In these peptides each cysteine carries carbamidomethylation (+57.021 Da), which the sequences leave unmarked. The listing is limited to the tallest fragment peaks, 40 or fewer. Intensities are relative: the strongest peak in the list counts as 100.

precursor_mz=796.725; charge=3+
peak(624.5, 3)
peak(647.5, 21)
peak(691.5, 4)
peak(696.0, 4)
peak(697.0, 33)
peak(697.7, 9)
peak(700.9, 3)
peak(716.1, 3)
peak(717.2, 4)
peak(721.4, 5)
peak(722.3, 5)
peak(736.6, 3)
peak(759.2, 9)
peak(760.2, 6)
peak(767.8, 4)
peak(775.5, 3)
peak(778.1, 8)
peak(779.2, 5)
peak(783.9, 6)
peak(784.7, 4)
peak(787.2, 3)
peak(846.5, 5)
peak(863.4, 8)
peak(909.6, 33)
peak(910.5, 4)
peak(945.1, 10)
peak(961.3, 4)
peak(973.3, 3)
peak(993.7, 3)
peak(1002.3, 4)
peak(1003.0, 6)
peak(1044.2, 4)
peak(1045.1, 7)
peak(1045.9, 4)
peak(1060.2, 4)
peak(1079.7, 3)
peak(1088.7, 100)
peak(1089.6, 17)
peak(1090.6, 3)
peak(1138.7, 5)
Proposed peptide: IVGDDAPGETWHMVFSTEGLVK, strong, 90%
Elemental formula: C107H162N26O34S
Monoisotopic mass: 2387.1467 Da
Matched intensity: 42%
Taxon: Ceratopteris richardii
Precursor neutral mass: 2387.153 Da
Residues whose order the peaks leave open: I1-V2, P7-K22
Peaks accounted for:
  1088.7 y20²⁺
  909.6 y16²⁺
  945.1 y17²⁺
  759.2 y21³⁺ or y13-H2O²⁺
  1060.2 y19²⁺

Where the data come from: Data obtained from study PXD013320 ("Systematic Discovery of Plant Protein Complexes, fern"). Material from Ceratopteris richardii was analysed. Recorded for this sample: run type: fraction series; material: frond extract; extract: native extract, size exclusion chromatography. Proteins were proteolysed with trypsin. The spectra were recorded on Orbitrap Fusion. Fragment masses are of low resolution, good to about 0.5 m/z.